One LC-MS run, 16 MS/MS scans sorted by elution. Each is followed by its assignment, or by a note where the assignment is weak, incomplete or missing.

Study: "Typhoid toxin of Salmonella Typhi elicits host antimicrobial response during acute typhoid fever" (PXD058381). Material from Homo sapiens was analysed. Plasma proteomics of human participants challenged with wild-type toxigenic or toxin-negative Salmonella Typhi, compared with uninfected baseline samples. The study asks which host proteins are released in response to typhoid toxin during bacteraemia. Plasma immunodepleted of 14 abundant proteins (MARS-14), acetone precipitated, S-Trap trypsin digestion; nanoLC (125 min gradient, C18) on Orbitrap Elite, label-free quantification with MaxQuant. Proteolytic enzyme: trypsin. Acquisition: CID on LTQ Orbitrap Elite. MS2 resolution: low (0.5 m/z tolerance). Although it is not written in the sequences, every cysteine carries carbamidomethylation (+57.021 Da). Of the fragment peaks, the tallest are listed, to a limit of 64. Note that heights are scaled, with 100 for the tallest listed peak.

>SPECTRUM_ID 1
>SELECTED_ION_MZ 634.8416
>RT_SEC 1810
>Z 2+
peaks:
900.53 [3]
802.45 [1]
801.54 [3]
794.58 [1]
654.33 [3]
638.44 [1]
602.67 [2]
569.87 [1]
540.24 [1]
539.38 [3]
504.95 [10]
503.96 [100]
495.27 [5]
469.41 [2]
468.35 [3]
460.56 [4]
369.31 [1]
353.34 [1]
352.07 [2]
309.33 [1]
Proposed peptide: FDPVRGEVPPR (0.80)
Assigned peaks:
369.31 → y3
468.35 → y4
503.96 → y9++
801.54 → b7
802.45 → b7 iso1
900.53 → b8

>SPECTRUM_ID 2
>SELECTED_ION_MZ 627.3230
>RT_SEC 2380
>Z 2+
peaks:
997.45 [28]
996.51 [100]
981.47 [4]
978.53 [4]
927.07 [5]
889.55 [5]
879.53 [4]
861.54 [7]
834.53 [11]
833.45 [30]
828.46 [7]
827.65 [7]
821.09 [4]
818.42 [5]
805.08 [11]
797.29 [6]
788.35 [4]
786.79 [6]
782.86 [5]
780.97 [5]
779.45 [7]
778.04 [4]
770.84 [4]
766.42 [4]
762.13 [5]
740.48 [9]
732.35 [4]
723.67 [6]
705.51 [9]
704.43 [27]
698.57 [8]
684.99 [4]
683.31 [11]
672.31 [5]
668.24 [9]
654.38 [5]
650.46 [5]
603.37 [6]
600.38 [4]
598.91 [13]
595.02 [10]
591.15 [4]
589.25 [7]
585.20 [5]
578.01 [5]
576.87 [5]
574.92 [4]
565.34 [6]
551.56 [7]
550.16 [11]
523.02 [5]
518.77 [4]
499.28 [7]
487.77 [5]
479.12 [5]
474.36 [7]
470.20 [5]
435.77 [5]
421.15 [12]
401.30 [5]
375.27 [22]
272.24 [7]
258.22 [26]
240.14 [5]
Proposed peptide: TK(+27.99)YETEVSLR (0.70) or (+27.99)-TKYETEVSLR (0.20)
The peaks do not settle the modification site.
Protein's organism: Homo sapiens
Assigned peaks, assuming the first:
240.14 → b2-H2O
258.22 → b2
375.27 → y3
421.15 → b3
474.36 → y4
550.16 → b4
603.37 → y5
704.43 → y6
705.51 → y6 iso1
833.45 → y7
834.53 → y7 iso1
879.53 → b7
978.53 → y8-H2O
996.51 → y8
997.45 → y8 iso1

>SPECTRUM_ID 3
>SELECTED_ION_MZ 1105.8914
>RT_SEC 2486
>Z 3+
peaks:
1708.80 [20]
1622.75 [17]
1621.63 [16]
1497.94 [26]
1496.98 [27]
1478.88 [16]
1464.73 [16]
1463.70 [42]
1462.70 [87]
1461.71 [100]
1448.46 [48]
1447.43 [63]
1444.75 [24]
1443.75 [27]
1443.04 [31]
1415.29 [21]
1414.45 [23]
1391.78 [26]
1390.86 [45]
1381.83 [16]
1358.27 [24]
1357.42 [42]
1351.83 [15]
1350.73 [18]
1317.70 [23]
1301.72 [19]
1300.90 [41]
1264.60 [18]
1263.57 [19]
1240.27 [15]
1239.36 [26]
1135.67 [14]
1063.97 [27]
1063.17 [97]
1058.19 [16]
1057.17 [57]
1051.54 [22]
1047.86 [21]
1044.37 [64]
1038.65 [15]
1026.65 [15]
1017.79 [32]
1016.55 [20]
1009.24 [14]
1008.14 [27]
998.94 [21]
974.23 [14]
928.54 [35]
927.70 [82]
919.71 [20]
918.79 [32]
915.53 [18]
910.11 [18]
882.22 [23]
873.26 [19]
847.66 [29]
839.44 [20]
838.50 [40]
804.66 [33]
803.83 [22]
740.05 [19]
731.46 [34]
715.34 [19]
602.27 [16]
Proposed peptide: KGHVLFRPTVSQQQSCPTCSTSLLNGHFK with an M+1 precursor (0.90)
Matched intensity: 62%
Protein's organism: Homo sapiens
Stretches of unproven order: G2-H3, F6-R7, P8-V10, S11-Q12, P17-T18, C19-S20, S22-L23, F28-K29
Assigned peaks:
602.27 → y5
715.34 → y6
731.46 → y13++
740.05 → b13++
803.83 → b14++
838.50 → b7
839.44 → b7 iso1
847.66 → b15++
910.11 → y16-H2O++
915.53 → y8
927.70 → b16++ or y24+++
1008.14 → b27+++
1016.55 → y9
1026.65 → b18++
1063.17 → y28+++
1135.67 → b10
1239.36 → y22++
1263.57 → y11
1264.60 → y11 iso1
1300.90 → b23++
1350.73 → b12
1351.83 → b12 iso1
1357.42 → b24++
1381.83 → y24-H2O++
1390.86 → y24++
1414.45 → b25++
1443.04 → b26++
1443.75 → y13-H2O
1444.75 → y13-H2O iso1
1447.43 → y25++
1461.71 → y13
1462.70 → y13 iso1
1478.88 → b13
1496.98 → y26++
1621.63 → y14
1622.75 → y14 iso1
1708.80 → y15

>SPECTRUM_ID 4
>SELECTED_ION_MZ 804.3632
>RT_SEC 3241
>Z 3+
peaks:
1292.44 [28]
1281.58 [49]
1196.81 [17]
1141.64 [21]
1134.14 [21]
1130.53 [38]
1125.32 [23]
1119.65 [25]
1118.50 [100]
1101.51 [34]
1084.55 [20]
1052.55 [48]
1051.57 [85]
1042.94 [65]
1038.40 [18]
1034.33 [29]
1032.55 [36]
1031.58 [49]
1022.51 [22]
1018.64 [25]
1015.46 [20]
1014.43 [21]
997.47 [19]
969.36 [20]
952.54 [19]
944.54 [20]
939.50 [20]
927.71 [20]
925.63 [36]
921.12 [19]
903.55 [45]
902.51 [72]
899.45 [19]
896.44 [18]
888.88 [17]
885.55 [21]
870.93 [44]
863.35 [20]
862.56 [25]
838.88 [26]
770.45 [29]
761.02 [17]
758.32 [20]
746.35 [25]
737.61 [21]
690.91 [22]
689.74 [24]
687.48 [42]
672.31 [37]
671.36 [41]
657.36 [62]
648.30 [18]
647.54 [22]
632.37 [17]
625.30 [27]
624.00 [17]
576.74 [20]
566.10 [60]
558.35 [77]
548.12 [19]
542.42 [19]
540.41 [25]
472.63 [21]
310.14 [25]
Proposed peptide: IDKGQELCADYSENTFTEYK (0.99)
Precursor error: +1.8 ppm
Matched intensity: 45%
Protein's organism: Homo sapiens
Stretches of unproven order: I1-Q5, L7-C8, A9-D10, N14-T15, T17-E18, Y19-K20
Assigned peaks:
310.14 → y2
540.41 → y4
542.42 → b5
566.10 → b10++
647.54 → b11++
671.36 → b6
687.48 → y5
746.35 → b13-H2O++
870.93 → y14++
902.51 → y7
903.55 → y7 iso1
944.54 → b8
997.47 → b9-H2O
1014.43 → y8-NH3
1031.58 → y8
1032.55 → y8 iso1
1051.57 → b18++
1101.51 → y9-NH3
1118.50 → y9
1119.65 → y9 iso1
1130.53 → b10
1281.58 → y10

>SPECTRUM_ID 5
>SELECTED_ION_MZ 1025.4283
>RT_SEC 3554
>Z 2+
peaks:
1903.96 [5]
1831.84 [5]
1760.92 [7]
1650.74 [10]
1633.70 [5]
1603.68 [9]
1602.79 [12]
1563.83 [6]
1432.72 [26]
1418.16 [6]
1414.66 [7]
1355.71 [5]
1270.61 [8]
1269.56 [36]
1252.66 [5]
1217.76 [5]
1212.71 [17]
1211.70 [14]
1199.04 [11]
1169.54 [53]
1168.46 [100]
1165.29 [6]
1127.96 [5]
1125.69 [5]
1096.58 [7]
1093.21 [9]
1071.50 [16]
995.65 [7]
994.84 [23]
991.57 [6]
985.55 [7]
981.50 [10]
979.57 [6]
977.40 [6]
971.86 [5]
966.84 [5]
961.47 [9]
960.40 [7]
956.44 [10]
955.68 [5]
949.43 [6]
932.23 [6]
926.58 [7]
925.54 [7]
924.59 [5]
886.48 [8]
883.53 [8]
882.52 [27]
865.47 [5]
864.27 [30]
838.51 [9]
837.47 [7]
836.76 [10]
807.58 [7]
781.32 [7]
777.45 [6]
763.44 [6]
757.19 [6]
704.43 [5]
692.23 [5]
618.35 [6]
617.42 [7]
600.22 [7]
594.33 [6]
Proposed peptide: GGDVASMYTPN(+0.98)AQYCQMR (0.80) or GGDVASMYTPNAQ(+0.98)YCQMR (0.20)
The peaks do not settle the modification site.
Protein's organism: Homo sapiens
Assigned peaks, assuming the first:
594.33 → y4
600.22 → b7-H2O
763.44 → b8-H2O
781.32 → b8
864.27 → b9-H2O
882.52 → b9
883.53 → b9 iso1
956.44 → y7
961.47 → b10-H2O
979.57 → b10
1071.50 → y8
1168.46 → y9
1169.54 → y9 iso1
1269.56 → y10
1270.61 → y10 iso1
1414.66 → y11-H2O
1432.72 → y11
1633.70 → y13-NH3
1650.74 → y13

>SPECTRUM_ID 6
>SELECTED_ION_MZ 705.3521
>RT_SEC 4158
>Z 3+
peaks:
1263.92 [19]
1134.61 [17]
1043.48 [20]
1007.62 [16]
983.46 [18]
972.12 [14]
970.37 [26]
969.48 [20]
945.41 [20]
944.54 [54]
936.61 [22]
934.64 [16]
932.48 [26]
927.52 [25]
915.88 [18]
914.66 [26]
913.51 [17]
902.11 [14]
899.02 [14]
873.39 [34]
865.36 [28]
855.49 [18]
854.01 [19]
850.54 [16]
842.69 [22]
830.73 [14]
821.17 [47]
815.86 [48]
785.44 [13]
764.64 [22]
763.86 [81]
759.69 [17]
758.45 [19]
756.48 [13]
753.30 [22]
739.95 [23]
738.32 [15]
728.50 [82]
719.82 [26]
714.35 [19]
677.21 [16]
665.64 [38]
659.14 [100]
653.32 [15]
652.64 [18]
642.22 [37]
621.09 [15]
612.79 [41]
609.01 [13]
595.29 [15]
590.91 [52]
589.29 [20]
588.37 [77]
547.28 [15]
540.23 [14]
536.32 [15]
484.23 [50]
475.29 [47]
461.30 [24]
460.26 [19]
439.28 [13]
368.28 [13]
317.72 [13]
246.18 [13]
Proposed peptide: LEAAVTQ(+0.98)AEQQGEVALNDAR (0.80) or LEAAVTQAEQ(+0.98)QGEVALNDAR (0.05) or LEAAVTQAEQQ(+0.98)GEVALNDAR (0.05)
The peaks do not settle the modification site.
Assigned peaks, assuming the first:
246.18 → y2
475.29 → y4
484.23 → b5
588.37 → y5
589.29 → y5 iso1
659.14 → y6
665.64 → y12++
714.35 → b7
728.50 → b14++
758.45 → y7
763.86 → b15++
785.44 → b8
815.86 → y15++
865.36 → y16++
914.66 → b9
927.52 → y9-NH3 or y18-H2O++
936.61 → y18++
944.54 → y9
945.41 → y9 iso1
970.37 → b19++

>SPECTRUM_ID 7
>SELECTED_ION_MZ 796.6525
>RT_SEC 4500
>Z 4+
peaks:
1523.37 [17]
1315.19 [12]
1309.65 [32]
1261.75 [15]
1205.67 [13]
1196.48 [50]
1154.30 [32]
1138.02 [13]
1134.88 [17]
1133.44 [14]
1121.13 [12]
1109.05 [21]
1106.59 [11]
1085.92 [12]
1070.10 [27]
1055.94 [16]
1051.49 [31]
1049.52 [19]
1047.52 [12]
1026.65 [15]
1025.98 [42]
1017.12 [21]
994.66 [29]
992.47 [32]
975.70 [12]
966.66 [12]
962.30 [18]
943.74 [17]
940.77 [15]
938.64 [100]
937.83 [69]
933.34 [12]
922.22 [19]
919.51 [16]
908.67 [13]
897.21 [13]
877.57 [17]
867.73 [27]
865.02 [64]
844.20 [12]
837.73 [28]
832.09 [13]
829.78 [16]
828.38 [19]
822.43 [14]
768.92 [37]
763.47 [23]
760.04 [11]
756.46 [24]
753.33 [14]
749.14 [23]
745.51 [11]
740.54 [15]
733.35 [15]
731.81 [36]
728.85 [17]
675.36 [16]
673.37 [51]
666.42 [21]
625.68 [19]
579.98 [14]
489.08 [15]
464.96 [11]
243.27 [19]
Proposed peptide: RMPITYDN(+0.98)GFLFIHTDKPVYTPDQSVK (0.90)
Precursor error: +2.0 ppm
Matched intensity: 39%
Protein's organism: Homo sapiens
Stretches of unproven order: R1-D7, I13-D16, P18-Y20, P22-D23, Q24-K27
Assigned peaks:
625.68 → y16+++
673.37 → y6
728.85 → b12++
731.81 → y19+++
756.46 → y7-H2O
877.57 → b7
908.67 → b23+++
919.51 → y8-H2O
937.83 → y16++
962.30 → b16++
992.47 → b8
994.66 → y17++
1017.12 → b17-H2O++
1025.98 → b17++
1049.52 → b9
1154.30 → y20++
1196.48 → b10
1205.67 → b20++
1261.75 → y11
1309.65 → b11

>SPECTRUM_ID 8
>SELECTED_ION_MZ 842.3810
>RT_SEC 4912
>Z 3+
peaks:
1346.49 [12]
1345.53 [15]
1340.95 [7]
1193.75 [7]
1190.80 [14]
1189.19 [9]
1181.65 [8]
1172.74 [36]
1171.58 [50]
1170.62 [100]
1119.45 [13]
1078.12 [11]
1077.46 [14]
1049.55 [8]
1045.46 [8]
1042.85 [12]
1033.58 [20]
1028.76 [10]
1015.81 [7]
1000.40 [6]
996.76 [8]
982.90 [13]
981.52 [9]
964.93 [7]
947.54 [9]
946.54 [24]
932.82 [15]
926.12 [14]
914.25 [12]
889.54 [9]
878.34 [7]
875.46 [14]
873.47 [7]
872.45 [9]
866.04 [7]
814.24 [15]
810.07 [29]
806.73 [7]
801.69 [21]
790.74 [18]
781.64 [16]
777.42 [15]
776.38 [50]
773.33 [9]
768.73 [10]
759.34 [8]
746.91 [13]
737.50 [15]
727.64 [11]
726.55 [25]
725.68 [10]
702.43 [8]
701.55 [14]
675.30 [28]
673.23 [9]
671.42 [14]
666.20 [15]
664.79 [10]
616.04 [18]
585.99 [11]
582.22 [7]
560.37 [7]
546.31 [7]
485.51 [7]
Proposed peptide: (+27.99)-MGIQHAYSENADFSGLTEDNGLK (0.35)
Assigned peaks:
546.31 → y5
616.04 → b11++
666.20 → b6
673.23 → b12++
675.30 → y6
746.91 → b13++
759.34 → y7-NH3
776.38 → y7
777.42 → y7 iso1
810.07 → b15-H2O++
872.45 → y8-NH3
875.46 → b16++
889.54 → y8
926.12 → b17++
946.54 → y9
947.54 → y9 iso1
981.52 → b18-H2O++
1033.58 → y10
1045.46 → b9
1345.53 → b12
1346.49 → b12 iso1

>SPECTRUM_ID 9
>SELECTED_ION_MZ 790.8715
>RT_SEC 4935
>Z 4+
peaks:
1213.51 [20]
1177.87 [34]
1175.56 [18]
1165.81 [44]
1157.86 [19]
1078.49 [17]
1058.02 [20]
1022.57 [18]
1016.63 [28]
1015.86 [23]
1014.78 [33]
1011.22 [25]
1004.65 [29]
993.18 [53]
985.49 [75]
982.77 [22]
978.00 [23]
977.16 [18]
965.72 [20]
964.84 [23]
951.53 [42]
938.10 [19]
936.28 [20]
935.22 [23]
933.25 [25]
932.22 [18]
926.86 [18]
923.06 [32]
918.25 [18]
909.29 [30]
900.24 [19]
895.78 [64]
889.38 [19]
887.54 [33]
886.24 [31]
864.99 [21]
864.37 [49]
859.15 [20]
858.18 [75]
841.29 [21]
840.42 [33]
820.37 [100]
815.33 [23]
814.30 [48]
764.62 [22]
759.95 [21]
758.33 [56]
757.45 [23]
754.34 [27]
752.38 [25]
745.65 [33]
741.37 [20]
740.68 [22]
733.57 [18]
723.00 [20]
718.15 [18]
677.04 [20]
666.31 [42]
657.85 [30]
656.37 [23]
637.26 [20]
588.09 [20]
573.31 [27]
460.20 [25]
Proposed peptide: QGYQLIEGN(+0.98)QVLHSFTAVCQDDGTWHR (0.35) or QGYQLIEGNQ(+0.98)VLHSFTAVCQDDGTWHR (0.20) or QGYQLIEGNQVLHSFTAVCQ(+0.98)DDGTWHR (0.15) or QGYQLIEGNQVLHSFTAVCQDDGTWHR with an M+1 precursor (0.10)
Assigned peaks, assuming the first:
573.31 → b5-NH3
588.09 → y9++
656.37 → y5
741.37 → b13++
758.33 → y19+++
820.37 → y21+++
840.42 → y14++
886.24 → y7
889.38 → b8
895.78 → y23+++
900.24 → b16-H2O++ or y15-H2O++
909.29 → b16++ or y15++
1004.65 → b9
1014.78 → y8 or y17++

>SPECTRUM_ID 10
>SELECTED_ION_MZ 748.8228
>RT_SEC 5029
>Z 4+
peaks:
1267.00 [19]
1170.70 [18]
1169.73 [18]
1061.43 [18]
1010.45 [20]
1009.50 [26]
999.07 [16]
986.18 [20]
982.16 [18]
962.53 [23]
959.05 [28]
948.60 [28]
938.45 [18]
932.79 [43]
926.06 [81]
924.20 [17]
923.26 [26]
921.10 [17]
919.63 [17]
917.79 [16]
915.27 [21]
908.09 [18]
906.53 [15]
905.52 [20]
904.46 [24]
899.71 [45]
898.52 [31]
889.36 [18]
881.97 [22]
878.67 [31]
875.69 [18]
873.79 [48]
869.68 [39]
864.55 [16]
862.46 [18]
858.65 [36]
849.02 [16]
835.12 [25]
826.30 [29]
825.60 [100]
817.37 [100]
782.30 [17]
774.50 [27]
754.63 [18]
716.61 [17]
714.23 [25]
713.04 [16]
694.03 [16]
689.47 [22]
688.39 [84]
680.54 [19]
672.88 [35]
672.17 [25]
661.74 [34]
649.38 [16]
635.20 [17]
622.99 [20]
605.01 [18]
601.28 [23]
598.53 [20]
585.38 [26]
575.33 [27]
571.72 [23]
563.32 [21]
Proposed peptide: SDFASNCCSINSPPLYCDSEIDAELK (0.90)
Precursor error: +1.6 ppm
Matched intensity: 29%
Protein's organism: Homo sapiens
Stretches of unproven order: S1-C7, C8-I10, N11-S12, P13-D18, A23-K26
Assigned peaks:
575.33 → y5
688.39 → y6
689.47 → y6 iso1
782.30 → b7
817.37 → y7
825.60 → y14++
898.52 → b16-H2O++
904.46 → y8
926.06 → y16++
1267.00 → b22++

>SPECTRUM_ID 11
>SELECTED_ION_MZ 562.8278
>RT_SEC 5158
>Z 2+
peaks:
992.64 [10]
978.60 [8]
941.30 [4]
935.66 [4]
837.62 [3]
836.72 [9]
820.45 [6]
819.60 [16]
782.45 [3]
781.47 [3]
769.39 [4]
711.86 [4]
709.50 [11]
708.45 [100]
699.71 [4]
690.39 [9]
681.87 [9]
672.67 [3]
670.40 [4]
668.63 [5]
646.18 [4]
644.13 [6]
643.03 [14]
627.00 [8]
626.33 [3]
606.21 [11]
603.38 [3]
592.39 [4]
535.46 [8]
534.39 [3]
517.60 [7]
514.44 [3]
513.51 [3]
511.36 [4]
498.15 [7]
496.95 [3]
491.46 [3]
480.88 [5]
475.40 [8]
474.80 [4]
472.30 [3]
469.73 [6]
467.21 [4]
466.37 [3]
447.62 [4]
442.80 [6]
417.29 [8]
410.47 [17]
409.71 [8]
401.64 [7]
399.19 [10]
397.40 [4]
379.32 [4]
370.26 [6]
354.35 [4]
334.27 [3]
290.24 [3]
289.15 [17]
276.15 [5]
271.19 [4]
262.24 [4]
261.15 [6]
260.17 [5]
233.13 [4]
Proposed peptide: (+27.99)-LFQPLTHLK (0.80)
Assigned peaks:
260.17 → y2
261.15 → a2
271.19 → b2-H2O
289.15 → b2
379.32 → y3-H2O
397.40 → y3
399.19 → b3-H2O
417.29 → b3
690.39 → y6-H2O
708.45 → y6
709.50 → y6 iso1
819.60 → y7-NH3
820.45 → y7-NH3 iso1
836.72 → y7
837.62 → y7 iso1
978.60 → b8

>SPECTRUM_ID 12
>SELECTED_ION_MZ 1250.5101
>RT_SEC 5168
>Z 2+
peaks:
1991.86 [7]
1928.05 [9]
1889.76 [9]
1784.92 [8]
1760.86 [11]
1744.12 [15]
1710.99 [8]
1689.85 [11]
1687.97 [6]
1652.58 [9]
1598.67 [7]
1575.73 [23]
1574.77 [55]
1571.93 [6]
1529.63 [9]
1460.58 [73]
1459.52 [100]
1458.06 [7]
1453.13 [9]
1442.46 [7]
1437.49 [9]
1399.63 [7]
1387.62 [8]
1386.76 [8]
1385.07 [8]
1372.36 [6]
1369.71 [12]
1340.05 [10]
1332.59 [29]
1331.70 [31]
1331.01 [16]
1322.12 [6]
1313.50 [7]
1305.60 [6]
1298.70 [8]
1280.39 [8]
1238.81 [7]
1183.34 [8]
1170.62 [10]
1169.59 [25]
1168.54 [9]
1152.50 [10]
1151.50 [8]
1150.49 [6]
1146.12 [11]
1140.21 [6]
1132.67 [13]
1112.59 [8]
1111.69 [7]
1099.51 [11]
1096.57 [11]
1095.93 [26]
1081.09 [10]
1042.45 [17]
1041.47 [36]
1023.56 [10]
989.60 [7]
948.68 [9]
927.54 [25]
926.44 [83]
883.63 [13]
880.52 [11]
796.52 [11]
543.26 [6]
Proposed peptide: E(-18.01)VVSLTEACCAEGADPDCYDTR (0.20) or EVVSLT(-18.01)EACCAEGADPDCYDTR (0.10) or EVVS(-18.01)LTEACCAEGADPDCYDTR (0.05)
The peaks do not settle the modification site.
Assigned peaks, assuming the first:
926.44 → y7
927.54 → y7 iso1
1023.56 → y8-H2O
1041.47 → y8
1042.45 → y8 iso1
1112.59 → y9
1151.50 → y10-H2O
1152.50 → y10-NH3
1169.59 → y10
1170.62 → y10 iso1
1298.70 → y11
1331.70 → b12
1332.59 → b12 iso1
1369.71 → y12
1529.63 → y13
1574.77 → b15
1575.73 → b15 iso1
1689.85 → y14
1760.86 → y15
1889.76 → y16

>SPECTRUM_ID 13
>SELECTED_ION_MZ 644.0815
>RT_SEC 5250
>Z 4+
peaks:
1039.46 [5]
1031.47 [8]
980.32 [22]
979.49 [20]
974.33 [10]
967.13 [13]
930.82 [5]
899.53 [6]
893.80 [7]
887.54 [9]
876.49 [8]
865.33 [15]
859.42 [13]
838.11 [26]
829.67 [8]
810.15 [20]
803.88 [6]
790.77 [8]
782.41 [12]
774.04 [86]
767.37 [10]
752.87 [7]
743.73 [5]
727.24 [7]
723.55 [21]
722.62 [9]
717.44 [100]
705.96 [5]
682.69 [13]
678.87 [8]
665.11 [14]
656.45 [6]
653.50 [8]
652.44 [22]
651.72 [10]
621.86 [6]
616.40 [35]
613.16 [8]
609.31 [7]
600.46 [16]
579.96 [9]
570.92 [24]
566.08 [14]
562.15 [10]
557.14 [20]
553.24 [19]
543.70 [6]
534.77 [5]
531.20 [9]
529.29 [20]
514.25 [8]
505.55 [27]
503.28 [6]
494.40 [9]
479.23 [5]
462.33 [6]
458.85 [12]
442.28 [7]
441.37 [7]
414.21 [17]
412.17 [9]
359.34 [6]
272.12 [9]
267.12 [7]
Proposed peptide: KYNPIPSVQLMGN(+0.98)GFHFLAGEPR (0.90)
Precursor error: +2.8 ppm
Matched intensity: 50%
Protein's organism: Homo sapiens
Stretches of unproven order: K1-N3, P6-S7, G14-L18, A19-E21, P22-R23
Assigned peaks:
272.12 → y2
503.28 → b4
514.25 → b9++
529.29 → y5
566.08 → y10++
570.92 → b10++
616.40 → b5
651.72 → y12++
665.11 → b12++
682.69 → b18+++
717.44 → y13++
722.62 → b13++
723.55 → y20+++
774.04 → y14++
782.41 → b7-H2O
838.11 → y15++
887.54 → y16++
899.53 → b8
979.49 → y18++

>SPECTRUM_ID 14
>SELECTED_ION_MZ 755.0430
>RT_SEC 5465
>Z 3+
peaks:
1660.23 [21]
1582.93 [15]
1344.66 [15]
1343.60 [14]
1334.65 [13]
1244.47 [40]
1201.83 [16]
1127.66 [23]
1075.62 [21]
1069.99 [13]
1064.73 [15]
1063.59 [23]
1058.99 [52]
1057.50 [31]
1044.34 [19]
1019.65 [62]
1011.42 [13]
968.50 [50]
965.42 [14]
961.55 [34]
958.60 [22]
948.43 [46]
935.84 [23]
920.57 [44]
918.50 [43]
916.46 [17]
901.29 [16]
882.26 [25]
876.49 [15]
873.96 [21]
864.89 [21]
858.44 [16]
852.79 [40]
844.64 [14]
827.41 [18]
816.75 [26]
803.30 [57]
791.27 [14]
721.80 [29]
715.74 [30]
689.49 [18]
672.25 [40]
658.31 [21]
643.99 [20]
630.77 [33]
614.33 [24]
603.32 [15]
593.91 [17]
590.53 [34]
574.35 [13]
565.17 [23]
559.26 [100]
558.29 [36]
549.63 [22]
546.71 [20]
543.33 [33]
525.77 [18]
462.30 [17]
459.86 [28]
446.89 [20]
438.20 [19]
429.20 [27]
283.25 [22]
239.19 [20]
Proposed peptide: (+27.99)-KLGQSLDCNAEVYVVPWEK (0.75) or KLGQS(+27.99)LDCNAEVYVVPWEK (0.10)
The peaks do not settle the modification site.
Protein's organism: Homo sapiens
Assigned peaks, assuming the first:
438.20 → b4-NH3
462.30 → y3
558.29 → b10++
559.26 → y4
658.31 → y5
672.25 → b12++
803.30 → b14++
852.79 → b15++
901.29 → b16++
920.57 → y7
1019.65 → y8
1044.34 → b9
1058.99 → b18++
1244.47 → b11
1343.60 → b12

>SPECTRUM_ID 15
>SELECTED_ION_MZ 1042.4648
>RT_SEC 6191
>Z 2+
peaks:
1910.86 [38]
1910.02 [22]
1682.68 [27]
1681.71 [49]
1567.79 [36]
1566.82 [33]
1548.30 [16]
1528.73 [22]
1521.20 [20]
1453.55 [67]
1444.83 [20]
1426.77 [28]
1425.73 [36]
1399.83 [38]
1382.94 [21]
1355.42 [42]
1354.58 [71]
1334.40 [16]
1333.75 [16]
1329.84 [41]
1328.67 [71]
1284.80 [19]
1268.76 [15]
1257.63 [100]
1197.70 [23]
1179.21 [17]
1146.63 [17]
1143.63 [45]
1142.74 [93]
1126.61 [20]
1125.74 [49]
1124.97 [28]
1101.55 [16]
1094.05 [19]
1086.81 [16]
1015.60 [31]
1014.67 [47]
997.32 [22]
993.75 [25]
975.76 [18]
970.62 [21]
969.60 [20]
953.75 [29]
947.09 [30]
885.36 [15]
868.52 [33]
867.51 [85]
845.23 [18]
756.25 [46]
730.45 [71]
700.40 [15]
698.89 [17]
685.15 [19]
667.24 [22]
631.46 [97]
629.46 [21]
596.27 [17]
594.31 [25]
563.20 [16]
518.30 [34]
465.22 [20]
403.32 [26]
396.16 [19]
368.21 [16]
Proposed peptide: (+27.99)-YGFCEAADQFHVLDEVR (0.85)
Precursor error: +2.2 ppm
Matched intensity: 66%
Protein's organism: Homo sapiens
Stretches of unproven order: G2-F3, E15-R17
Assigned peaks:
368.21 → a3
396.16 → b3
403.32 → y3
518.30 → y4
629.46 → y10++
631.46 → y5
667.24 → b5-H2O
685.15 → b5
700.40 → y12++
730.45 → y6
756.25 → b6
845.23 → y14++
867.51 → y7
868.52 → y7 iso1
947.09 → y16++
1014.67 → y8
1015.60 → y8 iso1
1142.74 → y9
1143.63 → y9 iso1
1257.63 → y10
1328.67 → y11
1329.84 → y11 iso1
1354.58 → b11
1355.42 → b11 iso1
1399.83 → y12
1453.55 → b12
1528.73 → y13
1566.82 → b13
1567.79 → b13 iso1
1681.71 → b14
1682.68 → b14 iso1

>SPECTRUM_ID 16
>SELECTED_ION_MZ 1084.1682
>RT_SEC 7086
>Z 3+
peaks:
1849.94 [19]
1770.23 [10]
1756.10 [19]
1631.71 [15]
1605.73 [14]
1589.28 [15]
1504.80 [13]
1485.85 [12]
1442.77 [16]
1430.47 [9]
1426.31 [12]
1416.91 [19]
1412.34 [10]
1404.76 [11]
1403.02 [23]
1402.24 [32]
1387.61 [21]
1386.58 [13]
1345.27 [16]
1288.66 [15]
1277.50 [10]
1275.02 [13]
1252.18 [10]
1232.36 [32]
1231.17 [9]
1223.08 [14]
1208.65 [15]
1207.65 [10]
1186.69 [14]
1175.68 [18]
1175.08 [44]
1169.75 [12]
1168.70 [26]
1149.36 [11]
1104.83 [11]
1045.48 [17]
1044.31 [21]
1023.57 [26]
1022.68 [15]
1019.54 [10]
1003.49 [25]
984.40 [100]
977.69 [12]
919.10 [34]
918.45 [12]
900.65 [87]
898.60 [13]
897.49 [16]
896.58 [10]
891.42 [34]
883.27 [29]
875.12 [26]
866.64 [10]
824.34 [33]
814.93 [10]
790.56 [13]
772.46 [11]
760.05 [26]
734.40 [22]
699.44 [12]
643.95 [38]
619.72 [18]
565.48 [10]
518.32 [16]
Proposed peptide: TAGYGINILGMDPLSTPFDNEFYN(+0.98)GLCNR (0.65)
Assigned peaks:
734.40 → y6
772.46 → b8-H2O
790.56 → b8
824.34 → y13++
897.49 → y7
1168.70 → b22-H2O++
1231.17 → y21++
1416.91 → b14
1485.85 → b15-H2O